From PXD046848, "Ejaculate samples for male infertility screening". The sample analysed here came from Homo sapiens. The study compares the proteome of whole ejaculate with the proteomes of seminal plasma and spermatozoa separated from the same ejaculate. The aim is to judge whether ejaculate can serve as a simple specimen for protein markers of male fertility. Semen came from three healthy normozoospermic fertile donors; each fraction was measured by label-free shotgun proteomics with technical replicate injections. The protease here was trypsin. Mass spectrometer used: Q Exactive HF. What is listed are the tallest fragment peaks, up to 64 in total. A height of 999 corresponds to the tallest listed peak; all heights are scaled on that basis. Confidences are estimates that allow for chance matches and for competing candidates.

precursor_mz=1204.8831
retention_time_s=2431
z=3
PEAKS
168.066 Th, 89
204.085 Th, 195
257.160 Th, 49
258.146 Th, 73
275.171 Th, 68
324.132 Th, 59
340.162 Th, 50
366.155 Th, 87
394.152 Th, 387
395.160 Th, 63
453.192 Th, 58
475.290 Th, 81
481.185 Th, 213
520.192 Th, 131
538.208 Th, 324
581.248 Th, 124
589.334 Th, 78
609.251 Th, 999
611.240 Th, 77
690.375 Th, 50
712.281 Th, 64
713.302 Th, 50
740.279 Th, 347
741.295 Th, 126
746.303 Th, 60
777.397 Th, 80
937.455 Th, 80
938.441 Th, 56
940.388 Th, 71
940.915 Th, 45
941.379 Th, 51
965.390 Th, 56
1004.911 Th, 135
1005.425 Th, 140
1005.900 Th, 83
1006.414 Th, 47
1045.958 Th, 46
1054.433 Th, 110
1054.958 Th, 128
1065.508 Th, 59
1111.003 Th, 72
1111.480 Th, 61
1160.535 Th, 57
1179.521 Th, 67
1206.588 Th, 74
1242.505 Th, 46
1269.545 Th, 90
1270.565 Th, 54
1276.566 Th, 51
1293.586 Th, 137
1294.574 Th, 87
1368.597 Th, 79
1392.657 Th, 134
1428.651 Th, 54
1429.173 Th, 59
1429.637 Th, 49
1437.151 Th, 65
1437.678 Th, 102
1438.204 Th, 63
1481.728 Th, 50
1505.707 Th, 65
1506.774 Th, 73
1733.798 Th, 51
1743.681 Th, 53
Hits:
#1 C(pyrocam)IHSGAMPQNYQDSLGHEVIVNNQC(cam)STNSLQK (prob. 0.70)
#2 none of these (prob. 0.30)
Precursor neutral mass: 3611.627 Da
Fragment matches:
mz,ion
275.17,y2
475.29,y4
589.33,y5
690.38,y6
777.40,y7
937.46,y8
1065.51,y9
1179.52,y10
1293.59,y11
1392.66,y12
1437.15,y25++
394.15,b3
481.19,b4
538.21,b5
609.25,b6
740.28,b7
965.39,b9
1242.51,b11
940.39,b17++
1004.91,b18++
1054.43,b19++
1111.00,b20++
1160.54,b21++
1733.80,b31++
257.16,y2-H2O
258.15,y2-NH3
1276.57,y11-NH3
1428.65,y25-NH3++
520.19,b5-H2O
1045.96,b19-NH3++
366.16,a3
453.19,a4
581.25,a6
324.13,GHE internal
340.16,PQN internal